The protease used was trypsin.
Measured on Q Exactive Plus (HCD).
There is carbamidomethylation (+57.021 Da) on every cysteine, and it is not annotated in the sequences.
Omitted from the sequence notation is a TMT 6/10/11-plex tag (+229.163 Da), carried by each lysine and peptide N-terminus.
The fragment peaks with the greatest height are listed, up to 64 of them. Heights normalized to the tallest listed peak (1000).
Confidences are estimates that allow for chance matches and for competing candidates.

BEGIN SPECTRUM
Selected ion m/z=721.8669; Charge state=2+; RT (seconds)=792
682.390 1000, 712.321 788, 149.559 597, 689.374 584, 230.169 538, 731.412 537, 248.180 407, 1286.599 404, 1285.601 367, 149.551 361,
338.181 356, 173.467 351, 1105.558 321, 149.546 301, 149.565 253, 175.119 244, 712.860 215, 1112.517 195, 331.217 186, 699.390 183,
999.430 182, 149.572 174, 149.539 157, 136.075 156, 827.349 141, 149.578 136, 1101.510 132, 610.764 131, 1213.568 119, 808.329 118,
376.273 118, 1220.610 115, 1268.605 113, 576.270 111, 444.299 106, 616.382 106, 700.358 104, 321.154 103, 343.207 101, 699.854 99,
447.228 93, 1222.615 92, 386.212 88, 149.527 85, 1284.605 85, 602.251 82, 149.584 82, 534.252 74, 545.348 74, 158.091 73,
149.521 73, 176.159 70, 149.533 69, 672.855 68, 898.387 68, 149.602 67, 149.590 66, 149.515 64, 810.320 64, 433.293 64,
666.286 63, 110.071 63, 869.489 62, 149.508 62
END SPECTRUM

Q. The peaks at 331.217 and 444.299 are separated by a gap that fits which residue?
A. The spacing of 113.082 matches leucine or isoleucine (L/I), whose residue mass is 113.084.

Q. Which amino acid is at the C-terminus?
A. The residue is arginine (R).

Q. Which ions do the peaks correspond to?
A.
mz,ion
175.12,y1
338.18,y2
712.32,y6
827.35,y7
898.39,y8
999.43,y9
1112.52,y10
331.22,b1
444.30,b2
545.35,b3
616.38,b4
731.41,b5
1105.56,b9
1268.61,b10
158.09,y1-17
321.15,y2-17
810.32,y7-17
712.86,precursor-18(2+)
136.08,imm Y
230.17,cleaved tag

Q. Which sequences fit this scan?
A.
1. TITAN(deam)GTSEYR 99%